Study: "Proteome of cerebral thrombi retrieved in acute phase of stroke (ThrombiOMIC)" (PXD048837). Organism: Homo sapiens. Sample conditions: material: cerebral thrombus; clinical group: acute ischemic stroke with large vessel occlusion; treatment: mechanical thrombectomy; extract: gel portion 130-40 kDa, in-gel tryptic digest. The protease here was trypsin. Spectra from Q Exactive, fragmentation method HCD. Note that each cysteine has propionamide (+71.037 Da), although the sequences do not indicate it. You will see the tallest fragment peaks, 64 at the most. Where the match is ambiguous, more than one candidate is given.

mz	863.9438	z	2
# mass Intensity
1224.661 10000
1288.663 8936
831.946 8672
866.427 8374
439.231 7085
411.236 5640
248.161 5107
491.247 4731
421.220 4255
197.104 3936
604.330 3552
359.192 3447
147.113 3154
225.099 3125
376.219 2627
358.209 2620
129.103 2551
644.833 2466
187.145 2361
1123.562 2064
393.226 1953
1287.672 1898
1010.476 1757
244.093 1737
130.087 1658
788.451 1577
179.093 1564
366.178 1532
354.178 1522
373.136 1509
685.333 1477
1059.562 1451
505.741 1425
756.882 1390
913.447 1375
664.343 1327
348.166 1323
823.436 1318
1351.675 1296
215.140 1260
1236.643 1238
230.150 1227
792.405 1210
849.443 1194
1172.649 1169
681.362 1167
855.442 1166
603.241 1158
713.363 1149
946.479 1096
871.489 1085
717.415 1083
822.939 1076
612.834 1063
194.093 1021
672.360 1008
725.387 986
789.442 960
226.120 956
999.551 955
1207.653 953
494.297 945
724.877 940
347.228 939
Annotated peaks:
147.113,y1
248.161,y2
376.219,y3
491.247,y4
604.330,y5
717.415,y6
788.451,y7
1288.663,y11
644.833,y11^2
713.363,y12^2
756.882,y13^2
215.140,b2
439.231,b4
664.343,b6
792.405,b7
1010.476,b9
505.741,b9^2
1123.562,b10
1236.643,b11
1351.675,b12
129.103,y1-H2O
130.087,y1-NH3
230.150,y2-H2O
358.209,y3-H2O
359.192,y3-NH3
871.489,y8-CH4SO
999.551,y9-CH4SO
1224.661,y11-CH4SO
612.834,y11-CH4SO^2
681.362,y12-CH4SO^2
724.877,y13-CH4SO^2
421.220,b4-H2O
946.479,b9-CH4SO
1059.562,b10-CH4SO
1172.649,b11-CH4SO
1287.672,b12-CH4SO
187.145,a2
411.236,a4
831.946,precursor-CH4SO^2
197.104,int(SH-CO)
225.099,int(SH)
226.120,int(PQ)
244.093,int(DQ)
354.178,int(PQQ)
685.333,int(PQQM[+15.9949]AL)
Candidate peptides:
1. TLSHPQQM[+15.9949]ALLDQTK (high)
Mods: oxidation on M8 | Formula: C73H123N21O25S | Monoisotopic mass: 1725.8720 Da | Precursor error: +0.6 ppm | Bonds covered: 12 of 14 | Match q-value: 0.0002 | Protein: Talin-1 (TLN1, Q9Y490) | Position in protein: 1752-1766 | Species: Homo sapiens | Precursor neutral mass: 1725.873 Da